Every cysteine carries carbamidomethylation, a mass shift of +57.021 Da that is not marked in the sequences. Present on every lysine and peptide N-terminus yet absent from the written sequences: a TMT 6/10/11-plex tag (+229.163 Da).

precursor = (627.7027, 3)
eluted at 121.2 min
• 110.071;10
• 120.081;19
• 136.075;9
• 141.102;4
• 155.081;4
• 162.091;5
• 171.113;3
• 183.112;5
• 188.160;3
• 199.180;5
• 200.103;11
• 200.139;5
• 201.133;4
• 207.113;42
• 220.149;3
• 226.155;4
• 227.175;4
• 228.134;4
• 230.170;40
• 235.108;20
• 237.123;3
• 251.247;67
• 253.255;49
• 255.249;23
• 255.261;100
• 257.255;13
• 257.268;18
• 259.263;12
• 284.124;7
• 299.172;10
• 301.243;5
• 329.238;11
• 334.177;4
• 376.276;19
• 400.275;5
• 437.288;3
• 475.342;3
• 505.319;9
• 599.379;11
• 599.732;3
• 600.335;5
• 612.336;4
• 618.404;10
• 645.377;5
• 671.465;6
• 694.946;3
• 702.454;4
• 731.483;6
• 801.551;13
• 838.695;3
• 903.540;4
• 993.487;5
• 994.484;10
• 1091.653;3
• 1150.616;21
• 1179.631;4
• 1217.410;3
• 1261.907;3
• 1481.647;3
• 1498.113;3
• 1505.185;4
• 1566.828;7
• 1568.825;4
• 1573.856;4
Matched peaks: y1 +K (376.276); y2 +E (505.319); y3 +L (618.404); y4 +I (731.483); y6 +GD (903.540); y8 +EF (1179.631); b2 +KD (702.454); b6 (1150.616); immonium F (120.081); cleaved tag (230.170)
Call: KDEFGDILEK, 90%
Modifications: only the fixed ones
Precursor error: -0.0 ppm
Share of listed intensity explained: 19%
Backbone bonds with an ion: 6 of 9
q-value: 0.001
Species: Mytilus galloprovincialis
Neutral mass: 1880.086 Da
Order taken from the database: K1-D2, E3-F4, G5-D6

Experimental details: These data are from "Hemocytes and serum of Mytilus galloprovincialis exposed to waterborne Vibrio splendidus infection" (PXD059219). The sample was taken from Mytilus galloprovincialis. Proteins were proteolysed with trypsin. The experiment used LTQ Orbitrap Elite as its mass spectrometer.